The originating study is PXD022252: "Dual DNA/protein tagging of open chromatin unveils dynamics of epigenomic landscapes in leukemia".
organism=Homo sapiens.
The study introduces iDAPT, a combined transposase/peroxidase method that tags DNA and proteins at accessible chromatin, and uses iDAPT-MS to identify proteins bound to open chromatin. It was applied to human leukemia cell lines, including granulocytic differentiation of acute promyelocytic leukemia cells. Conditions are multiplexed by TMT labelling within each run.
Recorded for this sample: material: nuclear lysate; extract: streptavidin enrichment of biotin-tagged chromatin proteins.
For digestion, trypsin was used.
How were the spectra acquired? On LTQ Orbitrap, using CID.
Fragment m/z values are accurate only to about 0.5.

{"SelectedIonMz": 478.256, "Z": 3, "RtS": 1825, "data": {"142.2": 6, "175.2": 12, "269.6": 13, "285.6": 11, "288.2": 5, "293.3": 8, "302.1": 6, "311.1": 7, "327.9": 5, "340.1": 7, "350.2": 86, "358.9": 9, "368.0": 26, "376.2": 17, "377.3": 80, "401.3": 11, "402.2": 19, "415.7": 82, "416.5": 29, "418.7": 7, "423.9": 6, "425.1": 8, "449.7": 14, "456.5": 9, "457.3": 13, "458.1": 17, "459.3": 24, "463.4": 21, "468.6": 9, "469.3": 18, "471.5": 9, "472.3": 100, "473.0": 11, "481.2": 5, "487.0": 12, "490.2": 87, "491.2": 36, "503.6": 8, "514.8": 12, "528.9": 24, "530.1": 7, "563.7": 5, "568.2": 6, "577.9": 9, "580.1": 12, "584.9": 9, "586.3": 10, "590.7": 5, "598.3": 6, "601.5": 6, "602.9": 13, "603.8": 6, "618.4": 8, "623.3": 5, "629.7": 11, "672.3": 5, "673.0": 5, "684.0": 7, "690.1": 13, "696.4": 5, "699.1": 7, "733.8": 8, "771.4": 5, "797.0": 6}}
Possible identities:
#1 [TMT6plex]-HAFNMLISDR	0.99
Formula: C60[13C]4H102N17[15N]O17S
Theoretical neutral mass: 1431.7496 Da
Matched intensity: 45%
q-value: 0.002
Neutral mass: 1431.746 Da
Stretches of unproven order: H1-N4, S8-D9
Explained peaks:
m/z 175.2: y1
m/z 377.3: y3
m/z 490.2: y4
m/z 302.1: y5^2
m/z 368.0: y6^2
m/z 350.2: b4^2
m/z 415.7: b5^2
m/z 528.9: b7^2
m/z 629.7: b9^2
m/z 463.4: b6-H2O^2
m/z 293.3: b3^2 or y5-H2O^2
m/z 491.2: y4 iso1